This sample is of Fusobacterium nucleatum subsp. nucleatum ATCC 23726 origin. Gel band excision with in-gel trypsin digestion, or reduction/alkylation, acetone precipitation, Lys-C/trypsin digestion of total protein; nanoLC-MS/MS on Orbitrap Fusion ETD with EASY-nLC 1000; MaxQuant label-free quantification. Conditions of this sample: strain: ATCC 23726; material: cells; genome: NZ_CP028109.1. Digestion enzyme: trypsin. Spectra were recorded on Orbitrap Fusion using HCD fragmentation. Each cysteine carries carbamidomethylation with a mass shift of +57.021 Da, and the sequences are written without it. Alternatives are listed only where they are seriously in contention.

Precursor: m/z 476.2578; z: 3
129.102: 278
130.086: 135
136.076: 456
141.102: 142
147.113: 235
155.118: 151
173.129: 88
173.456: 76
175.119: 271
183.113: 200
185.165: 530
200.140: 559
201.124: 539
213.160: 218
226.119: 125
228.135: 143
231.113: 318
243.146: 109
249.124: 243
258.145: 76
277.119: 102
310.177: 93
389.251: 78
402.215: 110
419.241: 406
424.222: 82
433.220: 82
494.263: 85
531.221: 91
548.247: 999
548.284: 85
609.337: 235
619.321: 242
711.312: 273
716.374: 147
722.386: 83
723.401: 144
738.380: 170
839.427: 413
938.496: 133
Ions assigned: 136.08: immonium Y, 839.43: y7, 129.10: y1-H2O, 249.12: a2, 147.11: y1, 609.34: y5, 738.38: y6, 130.09: y1-NH3, 938.50: y8, 277.12: b2, 389.25: y3
Potential peptides:
1. EFVIVTEGYNKK: 0.99
Elemental formula: C66H103N15O20 | Calculated mass: 1425.7504 Da | Matched intensity: 28% | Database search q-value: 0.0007 | Measured neutral mass: 1425.752 Da